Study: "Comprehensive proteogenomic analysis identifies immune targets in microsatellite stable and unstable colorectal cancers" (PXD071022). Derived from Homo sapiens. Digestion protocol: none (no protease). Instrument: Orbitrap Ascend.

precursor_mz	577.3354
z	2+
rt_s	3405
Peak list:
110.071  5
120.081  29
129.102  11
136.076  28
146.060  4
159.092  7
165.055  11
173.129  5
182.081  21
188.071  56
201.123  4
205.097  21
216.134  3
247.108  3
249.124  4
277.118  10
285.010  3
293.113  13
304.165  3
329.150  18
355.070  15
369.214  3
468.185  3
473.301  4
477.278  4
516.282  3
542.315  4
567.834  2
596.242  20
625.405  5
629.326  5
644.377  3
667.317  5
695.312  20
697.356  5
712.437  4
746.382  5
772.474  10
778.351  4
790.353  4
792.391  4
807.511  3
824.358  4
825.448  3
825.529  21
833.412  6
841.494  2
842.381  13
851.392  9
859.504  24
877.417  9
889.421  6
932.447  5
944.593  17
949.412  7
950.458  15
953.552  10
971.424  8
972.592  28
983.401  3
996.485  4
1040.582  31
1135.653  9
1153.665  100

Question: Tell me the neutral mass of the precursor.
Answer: The neutral mass is 1152.656 Da, from (m/z − 1.00728) × 2.

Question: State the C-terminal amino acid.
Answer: Tyrosine, i.e. Y.

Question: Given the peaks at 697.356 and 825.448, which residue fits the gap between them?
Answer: For a gap of 128.092, the match is lysine (K), with residue mass 128.095.

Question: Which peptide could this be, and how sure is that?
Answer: ISKKPTGLFY (secure, 99%)

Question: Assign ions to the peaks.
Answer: 182.08: y1+, 329.15: y2+, 697.36: y6+, 825.45: y7+, 953.55: y8+, 477.28: y8++, 1040.58: y9+, 201.12: b2+, 712.44: b7+, 825.53: b8+, 972.59: b9+, 807.51: b8-H2O+, 173.13: a2+, 944.59: a9+, 1153.67: prec+, 369.21: internal-PTGL, 516.28: internal-PTGLF, 120.08: Imm-F, 136.08: Imm-Y
Probably mixed in: HSDQQVFEY (2+), giving 468.19: b4+, 596.24: b5+, 695.31: b6+, 842.38: b7+, 971.42: b8+